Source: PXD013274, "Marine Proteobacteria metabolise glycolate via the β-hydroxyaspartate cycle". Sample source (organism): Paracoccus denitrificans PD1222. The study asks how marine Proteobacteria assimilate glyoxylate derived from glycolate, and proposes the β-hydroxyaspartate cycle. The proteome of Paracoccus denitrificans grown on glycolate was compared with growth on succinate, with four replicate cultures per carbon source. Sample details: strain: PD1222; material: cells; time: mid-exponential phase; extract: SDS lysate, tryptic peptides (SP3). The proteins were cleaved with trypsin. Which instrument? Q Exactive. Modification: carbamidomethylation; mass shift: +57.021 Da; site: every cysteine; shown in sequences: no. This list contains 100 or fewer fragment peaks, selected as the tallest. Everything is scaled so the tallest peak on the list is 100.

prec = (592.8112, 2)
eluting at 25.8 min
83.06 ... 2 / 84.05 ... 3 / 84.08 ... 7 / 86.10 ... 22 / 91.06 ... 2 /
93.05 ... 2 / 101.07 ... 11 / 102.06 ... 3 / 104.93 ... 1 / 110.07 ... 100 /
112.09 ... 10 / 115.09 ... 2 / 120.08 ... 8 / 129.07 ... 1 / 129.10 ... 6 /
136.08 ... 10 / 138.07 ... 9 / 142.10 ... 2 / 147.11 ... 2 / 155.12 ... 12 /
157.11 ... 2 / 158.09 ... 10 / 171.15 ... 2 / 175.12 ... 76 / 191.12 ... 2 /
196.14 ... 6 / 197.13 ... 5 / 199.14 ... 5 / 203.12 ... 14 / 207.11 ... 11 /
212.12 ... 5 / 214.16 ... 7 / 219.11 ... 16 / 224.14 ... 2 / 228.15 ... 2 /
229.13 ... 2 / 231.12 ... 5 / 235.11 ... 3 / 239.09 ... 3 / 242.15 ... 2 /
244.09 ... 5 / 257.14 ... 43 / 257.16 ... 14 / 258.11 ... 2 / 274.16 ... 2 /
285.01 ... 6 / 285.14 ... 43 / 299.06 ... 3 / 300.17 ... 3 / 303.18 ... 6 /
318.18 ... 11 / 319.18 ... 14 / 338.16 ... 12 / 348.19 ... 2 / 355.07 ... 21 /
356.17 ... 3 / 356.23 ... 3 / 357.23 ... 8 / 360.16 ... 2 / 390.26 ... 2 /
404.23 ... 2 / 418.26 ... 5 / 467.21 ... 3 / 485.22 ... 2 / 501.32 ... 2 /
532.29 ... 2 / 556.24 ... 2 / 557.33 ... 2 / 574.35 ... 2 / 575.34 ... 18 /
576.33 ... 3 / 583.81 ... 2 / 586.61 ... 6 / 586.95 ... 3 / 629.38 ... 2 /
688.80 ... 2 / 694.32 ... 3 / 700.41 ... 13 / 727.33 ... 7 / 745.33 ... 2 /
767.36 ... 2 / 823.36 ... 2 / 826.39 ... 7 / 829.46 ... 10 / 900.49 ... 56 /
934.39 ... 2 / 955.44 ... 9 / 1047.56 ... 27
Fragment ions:
* 175.12 = y1
* 501.32 = y5
* 629.38 = y6
* 700.41 = y7
* 829.46 = y8
* 900.49 = y9
* 1047.56 = y10
* 285.14 = b2
* 356.17 = b3
* 485.22 = b4
* 556.24 = b5
* 826.39 = b8
* 157.11 = y1-H2O
* 158.09 = y1-NH3
* 229.13 = y2-NH3
* 338.16 = b3-H2O
* 467.21 = b4-H2O
* 257.14 = a2
* 583.81 = p-H2O++
* 191.12 = int FA-CO
* 219.11 = int FA
* 84.05 = imm(E-H2O)
* 86.10 = imm(L/I)
* 101.07 = imm(Q)
* 102.06 = imm(E)
* 110.07 = imm(H)
* 112.09 = imm(R-NH3)
* 120.08 = imm(F)
Peptide call: HFAEAQAALAR - secure, 99%
PTMs: none
Formula: C52H81N17O15
Monoisotopic mass: 1183.6098 Da
Share of listed intensity explained: 61%
Bond coverage: 8 of 10
Protein: Poly(R)-hydroxyalkanoic acid synthase, class I (Pden_0958, A1B0M5)
Location: 265-275
Taxon: Paracoccus denitrificans